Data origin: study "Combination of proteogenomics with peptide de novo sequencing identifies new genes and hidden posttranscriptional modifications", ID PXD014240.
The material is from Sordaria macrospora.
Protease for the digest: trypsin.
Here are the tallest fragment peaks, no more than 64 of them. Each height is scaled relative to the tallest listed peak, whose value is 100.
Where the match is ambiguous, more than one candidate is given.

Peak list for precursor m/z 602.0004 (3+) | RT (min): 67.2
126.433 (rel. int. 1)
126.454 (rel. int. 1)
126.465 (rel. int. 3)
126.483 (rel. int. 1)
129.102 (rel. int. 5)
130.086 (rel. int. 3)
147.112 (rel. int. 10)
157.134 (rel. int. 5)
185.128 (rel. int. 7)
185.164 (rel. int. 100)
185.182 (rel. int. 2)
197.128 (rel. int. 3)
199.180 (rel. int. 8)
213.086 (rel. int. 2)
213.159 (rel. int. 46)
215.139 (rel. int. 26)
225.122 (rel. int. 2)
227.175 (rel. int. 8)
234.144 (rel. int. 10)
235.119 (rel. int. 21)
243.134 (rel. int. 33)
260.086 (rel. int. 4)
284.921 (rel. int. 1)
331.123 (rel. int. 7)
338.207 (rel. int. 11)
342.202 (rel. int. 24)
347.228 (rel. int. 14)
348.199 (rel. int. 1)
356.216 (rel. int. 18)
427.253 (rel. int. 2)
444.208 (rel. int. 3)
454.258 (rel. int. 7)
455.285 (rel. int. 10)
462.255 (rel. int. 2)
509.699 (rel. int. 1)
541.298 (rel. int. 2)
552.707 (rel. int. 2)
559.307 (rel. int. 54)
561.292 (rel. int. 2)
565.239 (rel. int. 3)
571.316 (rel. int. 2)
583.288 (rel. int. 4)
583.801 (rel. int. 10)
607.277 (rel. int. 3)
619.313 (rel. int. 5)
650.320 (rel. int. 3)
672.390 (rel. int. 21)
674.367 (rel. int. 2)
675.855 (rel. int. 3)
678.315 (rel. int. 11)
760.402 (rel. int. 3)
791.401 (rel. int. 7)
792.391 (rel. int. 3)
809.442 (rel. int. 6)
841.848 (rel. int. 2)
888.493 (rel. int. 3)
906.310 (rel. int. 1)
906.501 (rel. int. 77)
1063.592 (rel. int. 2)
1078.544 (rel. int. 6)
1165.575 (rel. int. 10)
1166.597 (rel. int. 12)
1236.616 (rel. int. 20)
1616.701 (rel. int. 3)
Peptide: VIELLASGDPHLPDLSK, 0.99
Modifications: none | Mass error: +0.9 ppm | Species: Sordaria macrospora | Neutral mass: 1802.979 Da
What each peak is: [(129.10, "y1-H2O"), (130.09, "y1-NH3"), (147.11, "y1"), (157.13, "int. LA-CO"), (185.13, "int. LA"), (185.16, "a2"), (199.18, "int. LL-CO"), (213.09, "int. DP"), (213.16, "b2"), (215.14, "int. IE-CO"), (225.12, "int. IE-H2O"), (227.18, "int. LL"), (234.14, "y2"), (235.12, "int. PH"), (243.13, "int. IE"), (260.09, "int. SGD"), (331.12, "int. ASGD"), (338.21, "int. IEL-H2O"), (342.20, "b3"), (347.23, "y3"), (348.20, "int. PHL"), (356.22, "int. IEL"), (427.25, "int. ELLA"), (455.29, "b4"), (462.26, "y4"), (541.30, "y5-H2O"), (559.31, "y5"), (583.29, "y11 2+"), (672.39, "y6"), (809.44, "y7"), (888.49, "y8-H2O"), (906.50, "y8"), (1078.54, "y10"), (1165.58, "y11"), (1236.62, "y12")]